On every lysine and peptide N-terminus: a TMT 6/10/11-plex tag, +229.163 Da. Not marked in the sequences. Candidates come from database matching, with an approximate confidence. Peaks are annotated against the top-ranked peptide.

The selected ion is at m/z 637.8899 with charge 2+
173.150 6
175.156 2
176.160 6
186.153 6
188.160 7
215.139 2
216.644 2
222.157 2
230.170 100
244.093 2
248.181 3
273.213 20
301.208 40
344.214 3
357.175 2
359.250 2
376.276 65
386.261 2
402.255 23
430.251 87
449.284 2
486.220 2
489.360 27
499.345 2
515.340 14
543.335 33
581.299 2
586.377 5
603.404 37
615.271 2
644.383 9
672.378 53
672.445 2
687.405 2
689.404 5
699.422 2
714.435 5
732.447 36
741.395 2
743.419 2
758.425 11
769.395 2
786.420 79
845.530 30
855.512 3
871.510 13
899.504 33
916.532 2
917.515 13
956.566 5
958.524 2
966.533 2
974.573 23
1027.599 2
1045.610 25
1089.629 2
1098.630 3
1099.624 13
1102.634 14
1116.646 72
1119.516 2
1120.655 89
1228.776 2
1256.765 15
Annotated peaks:
cleaved tag 230.17
b2 430.25
b5 786.42
y1 376.28
b4 672.38
b1 301.21
y3 603.40
y4 732.45
b6 899.50
b3 543.34
y5 845.53
y2 489.36
y6 974.57
a2 402.26
a1 273.21
a3 515.34
a6 871.51
a5 758.43
a4 644.38
y3-17 586.38
y4-18 714.44
y6-18 956.57
b5-17 769.40
int(EIEN) 486.22
int(EN) 244.09
y1-17 359.25
int(IEN) 357.18
Likeliest peptide: AEIENIK
Conf.: 98%
Molecular formula: C51[13C]8H101N11[15N]2O17; Calculated monoisotopic mass: 1273.7647 Da; Share of listed intensity explained: 70%; Backbone bonds with an ion: 6 of 6; Observed mass: 1273.765 Da; Residues whose order the peaks leave open: none

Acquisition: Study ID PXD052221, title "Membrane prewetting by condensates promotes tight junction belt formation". Organism(s): Canis lupus familiaris. Sample details: strain: MDCK-II. The digestion used trypsin. Mass spectrometer: Orbitrap Fusion Lumos.